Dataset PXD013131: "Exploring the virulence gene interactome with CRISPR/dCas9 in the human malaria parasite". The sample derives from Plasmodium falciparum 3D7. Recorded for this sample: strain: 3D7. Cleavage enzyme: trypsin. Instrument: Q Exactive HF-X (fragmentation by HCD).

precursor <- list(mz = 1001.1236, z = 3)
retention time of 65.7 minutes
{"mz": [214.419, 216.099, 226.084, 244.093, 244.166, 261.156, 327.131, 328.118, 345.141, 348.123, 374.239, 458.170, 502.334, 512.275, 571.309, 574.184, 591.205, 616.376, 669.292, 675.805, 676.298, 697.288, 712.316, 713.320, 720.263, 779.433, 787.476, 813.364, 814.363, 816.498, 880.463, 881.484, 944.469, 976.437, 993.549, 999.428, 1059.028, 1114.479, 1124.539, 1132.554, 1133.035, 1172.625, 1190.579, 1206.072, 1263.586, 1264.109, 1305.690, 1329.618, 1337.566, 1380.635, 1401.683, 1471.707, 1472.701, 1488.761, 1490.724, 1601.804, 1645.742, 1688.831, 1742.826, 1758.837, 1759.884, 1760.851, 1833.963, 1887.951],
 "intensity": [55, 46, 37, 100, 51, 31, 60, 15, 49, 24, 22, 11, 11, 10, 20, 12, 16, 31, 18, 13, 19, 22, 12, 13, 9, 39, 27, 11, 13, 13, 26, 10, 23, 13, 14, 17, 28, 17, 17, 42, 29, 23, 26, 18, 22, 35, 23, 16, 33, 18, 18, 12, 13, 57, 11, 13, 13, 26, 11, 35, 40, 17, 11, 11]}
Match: NETMDFFNDGAASISNDQNNSINKLNK [firm]
Modifications: none | Molecular formula: C124H193N37O48S | Calculated monoisotopic mass: 3000.3519 Da | Error: -1.0 ppm | Intensity explained: 56% | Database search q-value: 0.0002 | From protein: Clathrin heavy chain (PF3D7_1219100, Q8I5L6) | Taxon: Plasmodium falciparum
Matched peaks: 216.099 is a2 | 226.084 is b2-H2O | 244.093 is b2 | 261.156 is y2 | 327.131 is b3-H2O | 328.118 is b3-NH3 | 345.141 is b3 | 348.123 is int(TMD) | 374.239 is y3 | 458.170 is b4-H2O | 502.334 is y4 | 574.184 is b5-NH3 | 591.205 is b5 | 616.376 is y5 | 720.263 is b6-H2O | 816.498 is y7 | 880.463 is y16^2 | 944.469 is y18^2 | 1059.028 is y20^2 | 1132.554 is y21^2 | 1172.625 is y10 | 1206.072 is y22^2 | 1263.586 is y23^2 | 1401.683 is y12 | 1471.707 is y13-NH3 | 1472.701 is y13-NH3 iso1 | 1488.761 is y13 | 1601.804 is y14 | 1688.831 is y15 | 1759.884 is y16 | 1887.951 is y18